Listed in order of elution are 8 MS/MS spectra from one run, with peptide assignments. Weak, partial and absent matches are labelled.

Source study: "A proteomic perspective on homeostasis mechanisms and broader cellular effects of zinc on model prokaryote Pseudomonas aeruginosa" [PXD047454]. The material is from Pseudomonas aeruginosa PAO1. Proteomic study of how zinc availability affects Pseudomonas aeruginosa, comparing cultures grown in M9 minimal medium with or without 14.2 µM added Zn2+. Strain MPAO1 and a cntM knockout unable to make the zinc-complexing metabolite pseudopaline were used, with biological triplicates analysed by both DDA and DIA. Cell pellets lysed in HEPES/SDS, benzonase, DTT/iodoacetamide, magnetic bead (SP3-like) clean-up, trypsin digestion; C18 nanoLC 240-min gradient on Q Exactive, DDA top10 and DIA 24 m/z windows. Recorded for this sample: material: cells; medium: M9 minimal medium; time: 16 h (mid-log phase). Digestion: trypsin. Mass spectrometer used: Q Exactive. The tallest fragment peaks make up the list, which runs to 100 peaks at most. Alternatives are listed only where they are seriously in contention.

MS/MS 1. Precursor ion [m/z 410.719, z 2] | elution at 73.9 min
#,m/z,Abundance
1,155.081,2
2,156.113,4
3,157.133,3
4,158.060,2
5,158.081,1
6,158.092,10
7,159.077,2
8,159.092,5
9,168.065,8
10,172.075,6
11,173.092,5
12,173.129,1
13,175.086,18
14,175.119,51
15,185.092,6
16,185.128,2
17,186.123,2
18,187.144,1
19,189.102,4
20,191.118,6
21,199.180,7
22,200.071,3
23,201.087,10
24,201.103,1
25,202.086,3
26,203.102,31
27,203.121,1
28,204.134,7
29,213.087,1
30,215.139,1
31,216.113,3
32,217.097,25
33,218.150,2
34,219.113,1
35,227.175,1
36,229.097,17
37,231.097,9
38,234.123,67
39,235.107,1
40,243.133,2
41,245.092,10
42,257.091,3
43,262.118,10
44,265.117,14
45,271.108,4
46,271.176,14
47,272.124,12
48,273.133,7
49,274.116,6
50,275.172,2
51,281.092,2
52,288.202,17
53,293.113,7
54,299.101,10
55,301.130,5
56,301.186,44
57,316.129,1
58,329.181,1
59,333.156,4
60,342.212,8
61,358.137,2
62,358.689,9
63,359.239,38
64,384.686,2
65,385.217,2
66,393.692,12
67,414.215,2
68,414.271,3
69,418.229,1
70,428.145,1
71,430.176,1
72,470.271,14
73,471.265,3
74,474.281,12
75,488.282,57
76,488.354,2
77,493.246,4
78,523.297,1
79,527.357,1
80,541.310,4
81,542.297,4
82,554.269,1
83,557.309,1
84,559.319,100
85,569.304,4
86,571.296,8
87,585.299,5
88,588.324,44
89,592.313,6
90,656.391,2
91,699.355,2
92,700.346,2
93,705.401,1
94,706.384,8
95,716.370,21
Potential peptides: {"NFAEALR": 0.99}
Bonds covered: 6 of 6
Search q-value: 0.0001
Peak labels:
559.32 → y5
234.12 → a2
488.28 → y4
175.12 → y1
359.24 → y3
288.20 → y2
470.27 → y4-H2O
271.18 → y2-NH3
272.12 → AEA internal
245.09 → b2-NH3
158.09 → y1-NH3
201.09 → AE internal
262.12 → b2
706.38 → y6
342.21 → y3-NH3
191.12 → FA-CO internal
173.09 → AE-CO internal
333.16 → b3
541.31 → y5-H2O
542.30 → y5-NH3
157.13 → AL-CO internal
185.13 → AL internal
219.11 → FA internal
316.13 → b3-NH3

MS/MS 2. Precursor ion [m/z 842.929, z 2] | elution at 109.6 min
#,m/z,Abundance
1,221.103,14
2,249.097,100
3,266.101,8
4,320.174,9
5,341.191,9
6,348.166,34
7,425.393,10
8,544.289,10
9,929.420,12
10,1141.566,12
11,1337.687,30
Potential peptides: {"[Gln->pyro-Glu]-QHVPVLVNEDMVGHK": 0.90}
Bonds covered: 5 of 14
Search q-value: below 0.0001
Peak labels:
249.10 → b2
348.17 → b3
1337.69 → y12
221.10 → a2
929.42 → y8
1141.57 → y10
544.29 → b5
341.19 → y3
320.17 → a3

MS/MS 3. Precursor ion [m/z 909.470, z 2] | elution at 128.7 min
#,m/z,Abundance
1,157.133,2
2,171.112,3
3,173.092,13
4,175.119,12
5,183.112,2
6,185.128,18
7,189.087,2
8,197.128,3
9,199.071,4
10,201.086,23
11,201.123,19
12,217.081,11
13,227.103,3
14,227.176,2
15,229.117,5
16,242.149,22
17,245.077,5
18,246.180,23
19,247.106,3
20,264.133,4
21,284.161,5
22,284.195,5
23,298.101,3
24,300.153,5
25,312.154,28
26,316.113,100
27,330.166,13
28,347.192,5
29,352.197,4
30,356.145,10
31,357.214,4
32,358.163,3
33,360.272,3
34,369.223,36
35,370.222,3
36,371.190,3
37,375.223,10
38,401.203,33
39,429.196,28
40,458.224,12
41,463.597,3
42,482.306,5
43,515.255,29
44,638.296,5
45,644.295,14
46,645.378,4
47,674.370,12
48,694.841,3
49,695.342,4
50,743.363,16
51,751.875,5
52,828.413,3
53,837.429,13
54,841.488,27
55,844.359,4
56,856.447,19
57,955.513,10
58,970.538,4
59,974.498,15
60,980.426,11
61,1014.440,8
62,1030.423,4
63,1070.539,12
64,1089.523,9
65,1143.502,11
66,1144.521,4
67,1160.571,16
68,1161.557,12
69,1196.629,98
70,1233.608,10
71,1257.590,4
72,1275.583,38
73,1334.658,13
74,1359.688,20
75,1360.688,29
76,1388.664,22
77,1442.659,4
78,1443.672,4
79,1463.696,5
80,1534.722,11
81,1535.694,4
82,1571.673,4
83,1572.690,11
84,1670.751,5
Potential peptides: {"IAVAETYDVIVEPGGER": 0.99}
Bonds covered: 12 of 16
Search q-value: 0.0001
Peak labels:
515.26 → y5
856.45 → y8
185.13 → b2
743.36 → y7
644.30 → y6
1334.66 → y12
175.12 → y1
1070.54 → y10
1534.72 → y14
955.51 → y9
1233.61 → y11
1463.70 → y13
284.20 → b3
157.13 → a2
Apparently also in the isolation window: AEDILDADHYGLEEVK/2 at m/z 908.93, with b2 201.09, y2 246.18, b3 316.11, y3 375.22, b4 429.20, y6 674.37, y7 837.43, b9 980.43, y9 1089.52, y11 1275.58, y12 1388.66, b14 1571.67, b15 1670.75

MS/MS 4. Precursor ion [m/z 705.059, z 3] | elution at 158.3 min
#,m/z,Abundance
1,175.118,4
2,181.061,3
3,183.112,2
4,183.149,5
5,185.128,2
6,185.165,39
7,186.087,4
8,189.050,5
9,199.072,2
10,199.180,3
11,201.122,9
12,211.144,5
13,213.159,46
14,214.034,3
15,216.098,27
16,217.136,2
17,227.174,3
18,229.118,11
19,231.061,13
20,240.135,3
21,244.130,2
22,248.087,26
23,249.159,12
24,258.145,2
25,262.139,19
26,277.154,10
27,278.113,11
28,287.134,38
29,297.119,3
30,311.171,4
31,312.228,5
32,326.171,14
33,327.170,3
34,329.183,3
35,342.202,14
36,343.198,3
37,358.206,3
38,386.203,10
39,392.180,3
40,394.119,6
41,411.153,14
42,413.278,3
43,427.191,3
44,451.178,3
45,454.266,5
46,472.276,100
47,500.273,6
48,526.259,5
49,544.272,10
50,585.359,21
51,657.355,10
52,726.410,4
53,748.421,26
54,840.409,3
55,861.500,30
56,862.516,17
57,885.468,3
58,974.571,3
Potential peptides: {"VLVTGQQGQNNLLYLPLDK": 0.99}
Bonds covered: 9 of 18
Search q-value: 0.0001
Peak labels:
472.28 → y4
213.16 → b2
185.17 → a2
861.50 → y7
748.42 → y6
585.36 → y5
262.14 → y2
326.17 → PLD internal
249.16 → LY-CO internal
229.12 → LD internal
657.36 → y11-NH3^2
277.15 → LY internal
201.12 → VT internal
211.14 → LP internal
312.23 → b3
183.15 → LP-CO internal
454.27 → y4-H2O
186.09 → GQ internal
726.41 → b7
240.14 → VTG-H2O internal
413.28 → b4
227.17 → LL internal
199.18 → LL-CO internal
258.15 → VTG internal
244.13 → y2-H2O
183.11 → VT-H2O internal
Apparently also in the isolation window: SQAVSAIIDLYND/2 at m/z 704.85, with b2 216.10, y2 248.09, b3 287.13, b4 386.20, y3 411.15, b6 544.27, b9 885.47

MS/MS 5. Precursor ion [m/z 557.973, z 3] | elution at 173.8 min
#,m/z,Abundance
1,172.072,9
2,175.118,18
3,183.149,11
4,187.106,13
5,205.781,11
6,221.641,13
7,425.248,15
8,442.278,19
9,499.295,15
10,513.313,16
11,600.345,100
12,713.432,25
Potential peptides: {"IDFELAGNVLSAPIGR": 0.90}
Bonds covered: 5 of 15
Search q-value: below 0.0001
Peak labels:
600.35 → y6
713.43 → y7
442.28 → y4
175.12 → y1
513.31 → y5
425.25 → y4-NH3
221.64 → y4^2
172.07 → GN internal

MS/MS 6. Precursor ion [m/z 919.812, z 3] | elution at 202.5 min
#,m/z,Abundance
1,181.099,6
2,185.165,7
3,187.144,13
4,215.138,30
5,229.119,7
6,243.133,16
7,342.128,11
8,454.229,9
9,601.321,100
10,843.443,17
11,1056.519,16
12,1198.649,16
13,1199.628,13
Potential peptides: {"TLADALEGADVFVGLSGANLLEPEDLK": 0.60}
Peak labels:
601.32 → y5
215.14 → b2
843.44 → y7
1056.52 → b11
243.13 → LE internal
187.14 → a2
342.13 → PED internal
454.23 → b5-H2O
229.12 → DL internal

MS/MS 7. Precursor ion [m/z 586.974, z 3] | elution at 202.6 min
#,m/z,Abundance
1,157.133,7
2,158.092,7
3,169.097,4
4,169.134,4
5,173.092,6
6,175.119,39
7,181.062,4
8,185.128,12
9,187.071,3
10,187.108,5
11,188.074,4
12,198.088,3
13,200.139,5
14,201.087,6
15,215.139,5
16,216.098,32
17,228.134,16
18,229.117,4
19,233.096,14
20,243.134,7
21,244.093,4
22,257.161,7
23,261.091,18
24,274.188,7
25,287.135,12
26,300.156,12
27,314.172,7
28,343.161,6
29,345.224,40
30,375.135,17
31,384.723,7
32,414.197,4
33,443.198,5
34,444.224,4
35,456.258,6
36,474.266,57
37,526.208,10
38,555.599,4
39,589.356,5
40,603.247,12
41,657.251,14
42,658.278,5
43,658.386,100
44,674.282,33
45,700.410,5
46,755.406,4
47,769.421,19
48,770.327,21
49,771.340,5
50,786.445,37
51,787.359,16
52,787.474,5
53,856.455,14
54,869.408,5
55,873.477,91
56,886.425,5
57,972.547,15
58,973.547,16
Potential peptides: {"MENLDALVSQALEAVR": 0.99}
Bonds covered: 12 of 15
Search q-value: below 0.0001
Peak labels:
658.39 → y6
873.48 → y8
474.27 → y4
345.22 → y3
175.12 → y1
786.45 → y7
674.28 → b6
216.10 → SQ internal
769.42 → y7-NH3
261.09 → b2
375.14 → b3
973.55 → y9 iso1
228.13 → NL internal
787.36 → b7
972.55 → y9
856.46 → y8-NH3
657.25 → b6-NH3
233.10 → a2
603.25 → b5
185.13 → AL internal
287.14 → SQA internal
300.16 → LDA internal
158.09 → y1-NH3
384.72 → y7-H2O^2
274.19 → y2
243.13 → LE internal
257.16 → y2-NH3
314.17 → ALE internal
157.13 → AL-CO internal
343.16 → NLD internal
173.09 → EA-CO internal
201.09 → EA internal
456.26 → y4-H2O
886.43 → b8
187.11 → VS internal
200.14 → NL-CO internal
869.41 → b8-NH3
215.14 → LE-CO internal
414.20 → NLDA internal
229.12 → LD internal
169.10 → VS-H2O internal
244.09 → EN internal
187.07 → DA internal
198.09 → SQ-H2O internal

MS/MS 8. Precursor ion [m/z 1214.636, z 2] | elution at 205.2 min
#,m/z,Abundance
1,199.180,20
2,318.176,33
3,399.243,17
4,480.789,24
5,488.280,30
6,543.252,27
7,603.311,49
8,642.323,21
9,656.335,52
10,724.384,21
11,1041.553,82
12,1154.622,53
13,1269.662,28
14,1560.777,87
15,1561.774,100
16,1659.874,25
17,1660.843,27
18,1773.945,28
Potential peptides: {"LIGADWLVYQDLPDLIDAVGGGK": 0.90}
Bonds covered: 9 of 22
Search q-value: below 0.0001
Peak labels:
1561.77 → y15 iso1
1560.78 → y15
1041.55 → y11
1154.62 → y12
656.34 → b6
603.31 → y7
318.18 → y4
488.28 → y6
1269.66 → y13
1659.87 → y16
199.18 → a2